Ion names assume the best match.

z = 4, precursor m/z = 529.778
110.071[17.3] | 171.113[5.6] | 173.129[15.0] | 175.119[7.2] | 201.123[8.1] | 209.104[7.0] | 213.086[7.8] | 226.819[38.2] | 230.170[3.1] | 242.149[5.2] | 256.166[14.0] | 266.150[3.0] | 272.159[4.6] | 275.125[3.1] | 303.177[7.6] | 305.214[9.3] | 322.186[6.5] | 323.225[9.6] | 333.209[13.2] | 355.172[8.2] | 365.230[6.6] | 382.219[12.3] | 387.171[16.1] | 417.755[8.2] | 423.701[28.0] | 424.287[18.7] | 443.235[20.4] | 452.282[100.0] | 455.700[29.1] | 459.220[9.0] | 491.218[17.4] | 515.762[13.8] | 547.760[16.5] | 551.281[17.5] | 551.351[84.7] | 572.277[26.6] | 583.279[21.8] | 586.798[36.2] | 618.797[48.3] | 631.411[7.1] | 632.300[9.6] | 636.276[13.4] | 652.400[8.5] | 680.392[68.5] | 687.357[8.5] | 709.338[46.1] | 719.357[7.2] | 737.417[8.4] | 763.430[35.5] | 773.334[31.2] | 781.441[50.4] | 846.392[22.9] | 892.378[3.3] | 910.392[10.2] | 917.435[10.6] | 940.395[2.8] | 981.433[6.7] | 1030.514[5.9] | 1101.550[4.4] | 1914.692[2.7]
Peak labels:
- 452.282: b1
- 551.351: b2
- 680.392: b3
- 781.441: b4
- 618.797: y12^2
- 709.338: y7-64
- 586.798: y12-64^2
- 763.430: b4-18
- 773.334: y7
- 455.700: y8^2
- 423.701: y8-64^2
- 572.277: y6-64
- 846.392: y8-64
- 583.279: y11^2
- 443.235: y5-64
- 424.287: a1
- 551.281: y11-64^2
- 491.218: y9^2
- 110.071: imm H
- 547.760: y10^2
- 387.171: y7^2
- 173.129: internal TV-28
- 256.166: internal AAL
- 515.762: y10-64^2
- 636.276: y6
- 917.435: y9-64
- 910.392: y8
- 305.214: whole tag
- 459.220: y9-64^2
- 652.400: a3
- 355.172: y7-64^2
- 201.123: internal TV
- 303.177: y3
- 175.119: y1
- 209.104: internal AH
- 981.433: y9
- 322.186: internal LAH
- 1030.514: y10-64
- 171.113: internal VA
- 242.149: internal VAA
- 272.159: internal TVA
- 1101.550: y11-64
- 892.378: y8-18
- 275.125: internal HH
ID: (+304.21)-FVETVAALAHHEGM(+15.99)GAR, very high
Modifications: a TMTpro tag on the N-terminus and oxidation on M14
Explained intensity: 86%
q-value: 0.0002
Observed mass: 2115.083 Da

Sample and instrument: Digestion protease: trypsin. What were the spectra measured on? Orbitrap Fusion Lumos.